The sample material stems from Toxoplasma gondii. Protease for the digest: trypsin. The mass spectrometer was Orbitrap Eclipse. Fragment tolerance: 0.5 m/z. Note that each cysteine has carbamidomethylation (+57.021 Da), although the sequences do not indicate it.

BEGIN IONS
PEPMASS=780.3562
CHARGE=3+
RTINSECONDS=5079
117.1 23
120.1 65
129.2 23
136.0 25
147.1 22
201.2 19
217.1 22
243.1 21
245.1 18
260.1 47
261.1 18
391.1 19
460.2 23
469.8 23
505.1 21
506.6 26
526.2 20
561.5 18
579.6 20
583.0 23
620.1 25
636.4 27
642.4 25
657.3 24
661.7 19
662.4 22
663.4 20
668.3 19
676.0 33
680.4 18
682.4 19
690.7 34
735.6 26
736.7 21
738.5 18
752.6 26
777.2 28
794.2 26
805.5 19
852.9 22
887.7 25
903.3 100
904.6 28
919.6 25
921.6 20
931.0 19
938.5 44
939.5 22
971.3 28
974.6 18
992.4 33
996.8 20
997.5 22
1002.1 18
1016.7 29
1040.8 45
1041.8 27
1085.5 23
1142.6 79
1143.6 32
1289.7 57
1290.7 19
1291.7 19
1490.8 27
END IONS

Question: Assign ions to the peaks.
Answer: 147.1 is y1; 938.5 is y9; 1085.5 is y10; 1142.6 is y11; 1289.7 is y12; 903.3 is y17²⁺; 1040.8 is y20²⁺; 260.1 is b2; 129.2 is y1-H2O; 636.4 is y18³⁺ or y12-H2O²⁺; 120.1 is imm F; 939.5 is y9 M+1; 1143.6 is y11 M+1; 1290.7 is y12 M+1

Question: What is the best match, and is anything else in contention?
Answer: VCSSTPFASLFGFGSSSDDDKK
Confidence: 0.99

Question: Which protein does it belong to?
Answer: Uncharacterized protein (TGME49_209890, A0A125YZQ5), residues 6 to 27.

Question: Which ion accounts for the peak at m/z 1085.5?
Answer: m/z 1085.5 is assigned as y10, that is, the last 10 residues (FGSSSDDDKK), charge 1+.